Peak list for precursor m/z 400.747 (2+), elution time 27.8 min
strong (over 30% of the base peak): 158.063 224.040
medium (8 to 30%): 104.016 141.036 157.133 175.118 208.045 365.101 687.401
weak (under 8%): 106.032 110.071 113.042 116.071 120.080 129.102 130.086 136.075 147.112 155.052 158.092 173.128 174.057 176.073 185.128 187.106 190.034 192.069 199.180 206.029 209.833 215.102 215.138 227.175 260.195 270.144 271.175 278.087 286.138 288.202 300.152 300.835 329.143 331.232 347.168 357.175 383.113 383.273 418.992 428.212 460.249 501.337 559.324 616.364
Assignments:
| m/z | ion |
|---|---|
| 687.401 | y_7 |
| 157.133 | a_2 |
| 616.364 | y_6 |
| 147.112 | y_1 |
| 129.102 | y_1-H2O |
| 185.128 | b_2 |
| 501.337 | y_5 |
| 260.195 | y_2 |
| 331.232 | y_3 |
| 130.086 | y_1-NH3 |
| 300.152 | b_3 |
Proposed peptide: IADVAALK
Match probability: 0.90
Alternatives: none close
Formula: C36H65N9O11 | Calculated monoisotopic mass: 799.4804 Da | Matched intensity: 14% | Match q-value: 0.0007 | Observed mass: 799.479 Da

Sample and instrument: For digestion, trypsin was used. Acquired on Q Exactive HF.